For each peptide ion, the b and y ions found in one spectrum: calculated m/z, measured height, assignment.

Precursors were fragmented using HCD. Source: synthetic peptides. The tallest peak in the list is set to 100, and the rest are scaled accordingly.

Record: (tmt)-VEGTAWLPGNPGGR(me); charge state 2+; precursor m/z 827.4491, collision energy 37
668.347	100 = y7
687.387	96 = b5
873.467	84 = b6
329.239	78 = b1
458.281	64 = b2
986.551	62 = b7
400.230	47 = y4
616.350	45 = b4
189.135	40 = y1
781.432	28 = y8
1325.660	28 = y13
1196.617	25 = y12
515.303	23 = b3
967.511	22 = y9
1038.548	15 = y10
571.295	9 = y6
1140.625	9 = b9
1254.668	9 = b10
514.273	6 = y5
1139.596	6 = y11
246.156	4 = y2
303.178	3 = y3

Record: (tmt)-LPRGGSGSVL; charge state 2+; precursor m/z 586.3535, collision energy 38
471.272	100 = b8++
343.254	74 = b1
520.806	72 = b9++
829.453	71 = y9
231.170	31 = y2
132.102	29 = y1
941.537	21 = b8
427.756	13 = b7++
399.245	6 = b6++
854.505	6 = b7
355.729	5 = b5++
1040.605	5 = b9
596.408	4 = b3
318.202	2 = y3
576.299	2 = y7
732.400	1 = y8

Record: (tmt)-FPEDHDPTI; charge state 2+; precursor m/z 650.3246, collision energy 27
485.727	100 = b6++
330.202	94 = y3
970.447	91 = b6
584.777	50 = b8++
534.253	24 = b7++
855.420	20 = b5
718.361	18 = b4
377.239	13 = b1
445.229	13 = y4
233.150	9 = y2
428.214	9 = b5++
603.334	9 = b3
582.288	5 = y5
923.411	5 = y8
697.315	3 = y6

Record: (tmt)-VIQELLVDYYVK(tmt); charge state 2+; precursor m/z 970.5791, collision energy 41
329.239	100 = b1
699.424	86 = b4
376.276	67 = y1
812.508	56 = b5
442.323	48 = b2
570.381	43 = b3
475.344	30 = y2
801.471	30 = y4
925.592	29 = b6
1139.687	23 = b8
638.407	20 = y3
916.498	14 = y5
1015.566	9 = y6
1024.660	8 = b7
1128.650	6 = y7
1241.734	3 = y8
1302.751	3 = b9
1370.777	2 = y9

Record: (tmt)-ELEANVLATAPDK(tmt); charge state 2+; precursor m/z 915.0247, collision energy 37
588.355	100 = y3
376.276	98 = y1
786.419	92 = b5
885.488	63 = b6
601.339	62 = b3
359.213	55 = b1
672.377	39 = b4
998.572	37 = b7
659.393	35 = y4
472.297	30 = b2
831.477	29 = y6
760.440	27 = y5
1069.609	24 = b8
944.561	23 = y7
1170.657	13 = b9
491.303	6 = y2
1043.630	6 = y8
1157.673	5 = y9
1228.710	5 = y10
1241.694	4 = b10
1357.752	3 = y11
1453.774	3 = b12
1470.837	1 = y12

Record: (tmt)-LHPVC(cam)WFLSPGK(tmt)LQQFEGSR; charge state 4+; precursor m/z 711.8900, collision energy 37
480.313	100 = b2
738.412	75 = y11++
781.928	57 = y12++
418.736	53 = b5++
838.470	42 = y13++
343.254	25 = b1
912.004	25 = y14++
338.721	21 = b4++
676.434	20 = b4
511.776	15 = b6++
319.172	14 = y3
1085.059	11 = y16++
1005.044	10 = y15++
175.119	9 = y1
836.465	9 = b5
240.660	8 = b2++
289.187	8 = b3++
585.310	7 = b7++
689.886	7 = y10++
723.342	5 = y6
964.485	5 = y8
492.610	4 = y11+++
595.283	4 = y5
577.366	3 = b3
851.401	3 = y7
1022.544	3 = b6
448.215	2 = y4
661.375	2 = y9++
1475.817	2 = y11
521.621	1 = y12+++
1562.849	1 = y12

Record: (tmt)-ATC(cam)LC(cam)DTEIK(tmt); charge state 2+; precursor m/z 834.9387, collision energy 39
376.276	100 = y1
834.477	57 = y5
950.427	57 = b6
719.450	54 = y4
301.207	49 = b1
562.286	49 = b3
489.360	43 = y2
1180.518	40 = b8
402.255	29 = b2
675.370	23 = b4
994.508	23 = y6
1051.475	14 = b7
1107.592	13 = y7
1267.622	12 = y8
1293.602	11 = b9
618.402	10 = y3
1368.670	10 = y9